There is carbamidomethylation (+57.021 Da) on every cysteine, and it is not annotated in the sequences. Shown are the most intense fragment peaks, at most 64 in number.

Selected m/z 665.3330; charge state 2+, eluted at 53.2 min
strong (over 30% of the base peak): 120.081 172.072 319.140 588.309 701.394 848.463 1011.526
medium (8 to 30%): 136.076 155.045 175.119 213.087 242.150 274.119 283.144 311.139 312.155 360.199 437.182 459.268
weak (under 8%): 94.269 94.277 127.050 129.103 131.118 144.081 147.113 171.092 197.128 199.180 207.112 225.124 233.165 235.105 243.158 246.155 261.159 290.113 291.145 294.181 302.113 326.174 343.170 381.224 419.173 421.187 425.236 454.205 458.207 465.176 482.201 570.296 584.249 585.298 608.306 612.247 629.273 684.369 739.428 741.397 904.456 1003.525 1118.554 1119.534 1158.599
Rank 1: GNFYFIEVNAR (80%); else GNFYFLEVNAR (20%)
Measured neutral mass: 1328.651 Da
Marked peaks, taking the likeliest candidate:
120.081	imm(F)
136.076	imm(Y)
155.045	b(2)-NH3
172.072	b(2)
175.119	y(1)
233.165	int. FI-CO
246.155	y(2)
261.159	int. FI
283.144	int. FY-CO
291.145	a(3)
302.113	b(3)-NH3
311.139	int. FY
319.140	b(3)
343.170	y(3)-NH3
360.199	y(3)
454.205	a(4)
458.207	int. FYF
459.268	y(4)
465.176	b(4)-NH3
482.201	b(4)
570.296	y(5)-H2O
588.309	y(5)
612.247	b(5)-NH3
629.273	b(5)
684.369	y(6)-NH3
701.394	y(6)
848.463	y(7)
1011.526	y(8)
1158.599	y(9)

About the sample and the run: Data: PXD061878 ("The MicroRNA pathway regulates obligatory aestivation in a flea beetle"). Organism: Psylliodes chrysocephalus. The sample was digested using trypsin. The peptide ions were fragmented by HCD; the mass spectrometer was Q Exactive.